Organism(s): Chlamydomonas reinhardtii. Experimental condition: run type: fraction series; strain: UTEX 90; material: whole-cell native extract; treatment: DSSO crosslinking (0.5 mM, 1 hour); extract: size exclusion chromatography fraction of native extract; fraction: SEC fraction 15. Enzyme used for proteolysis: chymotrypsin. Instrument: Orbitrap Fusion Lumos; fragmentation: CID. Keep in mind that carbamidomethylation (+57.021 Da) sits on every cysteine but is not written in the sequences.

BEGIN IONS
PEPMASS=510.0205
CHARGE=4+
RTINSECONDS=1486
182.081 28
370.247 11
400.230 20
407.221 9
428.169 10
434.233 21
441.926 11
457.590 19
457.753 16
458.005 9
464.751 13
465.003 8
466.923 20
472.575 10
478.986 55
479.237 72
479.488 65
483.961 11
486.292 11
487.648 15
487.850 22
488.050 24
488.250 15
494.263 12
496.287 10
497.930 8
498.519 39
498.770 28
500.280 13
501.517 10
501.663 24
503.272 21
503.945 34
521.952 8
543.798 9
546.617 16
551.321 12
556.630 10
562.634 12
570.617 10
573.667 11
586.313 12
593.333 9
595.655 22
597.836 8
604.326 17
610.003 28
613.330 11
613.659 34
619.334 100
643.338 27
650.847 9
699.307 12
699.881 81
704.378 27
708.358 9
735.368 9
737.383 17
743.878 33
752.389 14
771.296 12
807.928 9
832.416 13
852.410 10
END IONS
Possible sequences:
  KRDTEGSIKAVDDAKVAAY: 0.99
Modifications: none | Formula: C87H145N25O31 | Calculated monoisotopic mass: 2036.0538 Da | Precursor mass error: -0.5 ppm | Explained intensity: 29% | Bond coverage: 10 of 18
Interpreted peaks: {"182.081": "y1", "370.247": "internal-AKVA", "400.230": "b3", "434.233": "b12+++", "472.575": "b13+++", "543.798": "b10++", "546.617": "y16+++", "551.321": "y5", "593.333": "b11++", "595.655": "b17+++", "619.334": "b18+++", "650.847": "b12++", "704.378": "y14++", "708.358": "b13++", "735.368": "b14-NH3++", "737.383": "y7", "743.878": "b14++", "807.928": "b15++", "852.410": "y8"}